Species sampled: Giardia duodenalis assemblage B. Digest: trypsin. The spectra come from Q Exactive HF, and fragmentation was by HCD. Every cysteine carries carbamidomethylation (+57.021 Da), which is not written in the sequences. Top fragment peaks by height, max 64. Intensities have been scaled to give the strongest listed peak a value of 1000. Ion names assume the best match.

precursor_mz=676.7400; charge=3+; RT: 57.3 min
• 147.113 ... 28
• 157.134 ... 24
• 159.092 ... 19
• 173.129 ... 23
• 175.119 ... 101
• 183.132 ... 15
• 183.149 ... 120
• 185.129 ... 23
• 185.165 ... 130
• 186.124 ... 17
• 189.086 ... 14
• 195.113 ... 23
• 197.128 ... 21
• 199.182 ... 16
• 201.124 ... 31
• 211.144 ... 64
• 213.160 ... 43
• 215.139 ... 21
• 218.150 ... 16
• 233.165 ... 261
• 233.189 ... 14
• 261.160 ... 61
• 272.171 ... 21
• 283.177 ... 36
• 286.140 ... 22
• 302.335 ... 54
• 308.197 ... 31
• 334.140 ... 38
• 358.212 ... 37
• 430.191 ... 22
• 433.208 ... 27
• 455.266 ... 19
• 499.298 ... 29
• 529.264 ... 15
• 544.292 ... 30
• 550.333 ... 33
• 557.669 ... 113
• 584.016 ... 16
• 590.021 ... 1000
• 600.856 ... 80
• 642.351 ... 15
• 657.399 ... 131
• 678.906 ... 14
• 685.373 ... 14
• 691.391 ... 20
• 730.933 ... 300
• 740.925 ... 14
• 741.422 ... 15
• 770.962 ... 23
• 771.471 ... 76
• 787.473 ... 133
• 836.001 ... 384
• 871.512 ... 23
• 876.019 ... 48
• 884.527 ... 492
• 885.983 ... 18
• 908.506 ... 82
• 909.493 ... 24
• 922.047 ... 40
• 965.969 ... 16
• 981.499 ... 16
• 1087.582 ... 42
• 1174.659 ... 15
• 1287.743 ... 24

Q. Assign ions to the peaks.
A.
y1+ +R 175.119
y7+ 771.471
y10++ +ATR 550.333
y11++ +T 600.856
y12++ +L 657.399
y13++ +F 730.933
y14++ +I 787.473
y15++ +P 836.001
y15+++ 557.669
y16++ +P 884.527
y16+++ 590.021
b2+ +FI 261.160
b3+ +P 358.212
b4+ +P 455.266
y16-NH3++ 876.019
a2+ 233.165
int. SL-CO 173.129
int. IP-CO 183.149
int. VL-CO 185.165
int. PP 195.113
int. LT-H2O 197.128
int. SL 201.124
int. IP 211.144
int. VL 213.160
int. LT 215.139
int. IPP 308.197

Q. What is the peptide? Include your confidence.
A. {"FIPPIFLTATRPSLSVLR": "near certain, 99%"}